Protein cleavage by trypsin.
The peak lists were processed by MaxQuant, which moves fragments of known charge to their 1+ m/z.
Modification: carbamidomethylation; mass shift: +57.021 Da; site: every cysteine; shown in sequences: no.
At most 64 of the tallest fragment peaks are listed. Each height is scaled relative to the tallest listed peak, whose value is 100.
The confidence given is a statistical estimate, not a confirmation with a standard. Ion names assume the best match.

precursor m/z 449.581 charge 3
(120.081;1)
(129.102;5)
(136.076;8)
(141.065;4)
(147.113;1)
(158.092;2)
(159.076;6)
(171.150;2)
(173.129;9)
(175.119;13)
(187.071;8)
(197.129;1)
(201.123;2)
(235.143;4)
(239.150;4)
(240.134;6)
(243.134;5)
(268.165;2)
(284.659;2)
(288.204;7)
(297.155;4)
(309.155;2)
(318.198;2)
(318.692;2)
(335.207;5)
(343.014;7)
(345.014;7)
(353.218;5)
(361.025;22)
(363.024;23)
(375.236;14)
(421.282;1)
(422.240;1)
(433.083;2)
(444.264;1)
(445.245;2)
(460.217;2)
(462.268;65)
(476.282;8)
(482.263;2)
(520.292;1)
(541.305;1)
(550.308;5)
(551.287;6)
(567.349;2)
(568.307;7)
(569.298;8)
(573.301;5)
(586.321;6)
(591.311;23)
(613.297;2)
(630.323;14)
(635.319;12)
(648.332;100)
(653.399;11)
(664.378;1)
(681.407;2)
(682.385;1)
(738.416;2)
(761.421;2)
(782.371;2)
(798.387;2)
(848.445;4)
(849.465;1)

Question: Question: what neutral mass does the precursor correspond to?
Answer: Computed: 1345.721 Da. Method: (m/z − 1.00728) × 3.

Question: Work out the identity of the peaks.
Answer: 175.12: y1; 288.20: y2; 375.24: y3; 462.27: y4; 591.31: y5; 648.33: y6; 761.42: y7; 848.45: y8; 586.32: b5; 158.09: y1-17; 445.25: y4-17; 573.30: y5-18; 630.32: y6-18; 239.15: b2-18; 240.13: b2-17; 120.08: b2-18(2+); 353.22: b3-17; 482.26: b4-17; 568.31: b5-18; 569.30: b5-17; 284.66: b5-18(2+); 682.39: b6-17; 738.42: b7-18; 159.08: int. GE-28; 173.13: int. SL-28; 187.07: int. GE; 201.12: int. SL; 243.13: int. LE

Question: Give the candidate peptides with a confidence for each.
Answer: QKLESLGESSLR
Confidence in the match: confident

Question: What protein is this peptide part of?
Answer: Chromatin-remodeling complex ATPase chain Iswi isoform X1 (LOC118263544, A0A9R0E964, Spodoptera frugiperda), residues 640 to 651 (not unique: other genes encoding it, 2).